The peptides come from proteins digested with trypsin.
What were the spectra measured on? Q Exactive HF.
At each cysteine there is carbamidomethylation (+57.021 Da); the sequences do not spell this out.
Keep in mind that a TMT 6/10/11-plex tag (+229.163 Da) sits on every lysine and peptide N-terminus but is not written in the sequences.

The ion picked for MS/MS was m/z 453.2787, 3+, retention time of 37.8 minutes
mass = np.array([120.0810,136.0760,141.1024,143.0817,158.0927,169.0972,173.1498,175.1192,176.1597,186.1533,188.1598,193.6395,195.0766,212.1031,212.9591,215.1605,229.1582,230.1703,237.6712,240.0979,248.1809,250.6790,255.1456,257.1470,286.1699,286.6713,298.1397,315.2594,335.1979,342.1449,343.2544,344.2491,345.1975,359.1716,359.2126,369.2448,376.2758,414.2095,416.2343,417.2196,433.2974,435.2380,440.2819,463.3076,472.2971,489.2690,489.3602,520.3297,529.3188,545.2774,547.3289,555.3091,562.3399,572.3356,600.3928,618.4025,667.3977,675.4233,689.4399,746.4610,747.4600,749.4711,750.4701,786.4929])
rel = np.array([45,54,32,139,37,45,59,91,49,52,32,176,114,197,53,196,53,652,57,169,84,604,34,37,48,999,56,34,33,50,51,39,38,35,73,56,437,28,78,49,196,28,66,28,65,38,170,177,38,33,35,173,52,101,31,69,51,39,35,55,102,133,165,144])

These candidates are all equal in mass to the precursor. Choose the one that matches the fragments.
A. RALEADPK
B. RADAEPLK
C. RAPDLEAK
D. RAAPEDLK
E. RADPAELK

The answer is E. Looking at matched b and y ions, we get 3 for A, 8 for B, 5 for C, 5 for D and 11 for E.

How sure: 0.99
Fragment annotation: y1+ (376.28) | y2+ (489.36) | y3+ (618.40) | y4+ (689.44) | y5+ (786.49) | b1++ (193.64) | b2++ (229.16) | b3+ (572.34) | b3++ (286.67) | b4++ (335.20) | b6++ (435.24) | y3-H2O+ (600.39) | b2-NH3+ (440.28) | b3-NH3+ (555.31) | internal PAE (298.14) | cleaved tag (230.17)